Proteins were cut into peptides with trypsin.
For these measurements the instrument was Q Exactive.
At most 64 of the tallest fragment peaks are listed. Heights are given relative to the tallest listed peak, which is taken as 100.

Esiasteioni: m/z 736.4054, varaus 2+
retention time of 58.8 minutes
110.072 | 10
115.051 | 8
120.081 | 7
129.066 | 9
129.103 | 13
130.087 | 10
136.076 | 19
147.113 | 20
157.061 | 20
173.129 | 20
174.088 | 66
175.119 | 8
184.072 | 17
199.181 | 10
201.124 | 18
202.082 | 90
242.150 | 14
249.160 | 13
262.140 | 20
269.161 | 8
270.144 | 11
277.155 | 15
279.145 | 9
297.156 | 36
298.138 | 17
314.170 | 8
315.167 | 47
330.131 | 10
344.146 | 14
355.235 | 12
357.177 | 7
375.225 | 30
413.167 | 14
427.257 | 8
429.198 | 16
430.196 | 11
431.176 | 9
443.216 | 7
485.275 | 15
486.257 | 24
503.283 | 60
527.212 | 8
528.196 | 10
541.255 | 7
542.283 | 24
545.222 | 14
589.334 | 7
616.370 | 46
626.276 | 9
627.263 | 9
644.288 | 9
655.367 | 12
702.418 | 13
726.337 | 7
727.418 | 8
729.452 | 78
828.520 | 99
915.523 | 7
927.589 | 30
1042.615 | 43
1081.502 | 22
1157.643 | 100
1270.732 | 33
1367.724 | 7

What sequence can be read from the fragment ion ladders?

The neutral mass of the precursor (m/z 736.4054, 2+) is 1470.796 Da.

y series, reading in from the C-terminus, initial value water plus a proton (19.018):
y1 147.113: +128.095 = K
y2 262.140: +115.027 = D
y3 375.225: +113.085 = L/I
y4 503.283: +128.058 = Q
y5 616.370: +113.087 = L/I
y6 729.452: +113.082 = L/I
y7 828.520: +99.068 = V
y8 927.589: +99.069 = V
y9 1042.615: +115.026 = D
y10 1157.643: +115.028 = D
y11 1270.732: +113.089 = L/I
Intact peptide (MH+) less the final y ion: 201.07 = a mass that would fit N + S

b-ion ladder, read starting at the N-terminus, from a single proton (1.007):
b2 202.082: +201.075 = a mass that would fit N + S
b3 315.167: +113.085 = L/I
b4 430.196: +115.029 = D
b5 545.222: +115.026 = D
b6 644.288: +99.066 = V

Putting the steps together: (201.075 Da)LDDVVLLQLDK. This is not a full sequence. I and L are not distinguished.

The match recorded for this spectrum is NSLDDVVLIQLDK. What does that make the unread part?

201.075: NS, 201.075 by calculation
Total: 1470.793 Da calculated, 1470.796 Da from the precursor.

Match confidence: confident
Peak annotations: {"y1-H2O+": 129.103, "y1-NH3+": 130.087, "y1+": 147.113, "internal SL-CO": 173.129, "a2+": 174.088, "b2-H2O+": 184.072, "internal SL": 201.124, "b2+": 202.082, "internal IQ": 242.150, "y2+": 262.140, "b3-H2O+": 297.156, "b3-NH3+": 298.138, "internal DVV": 314.170, "b3+": 315.167, "internal DDV": 330.131, "internal LDD": 344.146, "internal LIQ": 355.235, "internal QLD": 357.177, "y3+": 375.225, "b4-NH3+": 413.167, "internal DVVL": 427.257, "internal DDVV": 429.198, "b4+": 430.196, "internal SLDD": 431.176, "internal LDDV": 443.216, "y4-H2O+": 485.275, "y4-NH3+": 486.257, "y4+": 503.283, "b5-H2O+": 527.212, "b5-NH3+": 528.196, "b5+": 545.222, "y5+": 616.370, "b6-H2O+": 626.276, "b6-NH3+": 627.263, "b6+": 644.288, "b7-NH3+": 726.337, "y6+": 729.452, "y7+": 828.520, "y8+": 927.589, "y9+": 1042.615, "y10+": 1157.643, "y11+": 1270.732}